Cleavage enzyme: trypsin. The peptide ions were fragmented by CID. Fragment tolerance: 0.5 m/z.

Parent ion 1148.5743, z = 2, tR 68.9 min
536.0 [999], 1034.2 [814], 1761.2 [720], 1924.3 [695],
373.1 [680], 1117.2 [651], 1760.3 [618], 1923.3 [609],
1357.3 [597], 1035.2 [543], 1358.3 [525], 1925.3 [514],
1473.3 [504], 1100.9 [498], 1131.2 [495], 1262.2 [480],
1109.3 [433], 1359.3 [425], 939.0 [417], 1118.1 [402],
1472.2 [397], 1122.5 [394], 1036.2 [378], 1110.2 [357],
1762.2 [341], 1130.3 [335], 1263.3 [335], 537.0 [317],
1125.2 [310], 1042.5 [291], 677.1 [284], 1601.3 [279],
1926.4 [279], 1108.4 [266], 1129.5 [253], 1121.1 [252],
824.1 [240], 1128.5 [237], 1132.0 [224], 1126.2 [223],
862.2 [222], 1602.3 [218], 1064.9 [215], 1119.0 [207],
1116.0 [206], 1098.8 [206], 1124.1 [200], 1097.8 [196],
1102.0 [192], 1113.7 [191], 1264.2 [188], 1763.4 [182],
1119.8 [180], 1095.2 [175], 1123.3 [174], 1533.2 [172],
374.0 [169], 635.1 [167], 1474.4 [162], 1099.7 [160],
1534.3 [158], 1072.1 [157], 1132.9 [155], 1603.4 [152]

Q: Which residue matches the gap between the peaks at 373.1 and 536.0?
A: The match is tyrosine (Y): gap 162.9, residue mass 163.1.

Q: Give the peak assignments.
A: 373.1 y3; 374.0 y3 M+1; 536.0 y4; 537.0 y4 M+1; 635.1 y5; 677.1 b6-H2O; 824.1 b7; 862.2 y7; 939.0 b8; 1034.2 y9; 1035.2 y9 M+1; 1042.5 y18++; 1098.8 y19++; 1131.2 b10-H2O; 1132.0 b10-H2O M+1; 1262.2 b11; 1263.3 b11 M+1; 1357.3 y12; 1358.3 y12 M+1

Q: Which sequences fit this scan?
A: VIM(ox)ATYEDPLLGDVQVYPEK (prob. 99%)

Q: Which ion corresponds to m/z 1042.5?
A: Ion y18++ is the peak at m/z 1042.5: the last 18 residues (MATYEDPLLGDVQVYPEK), charge 2+.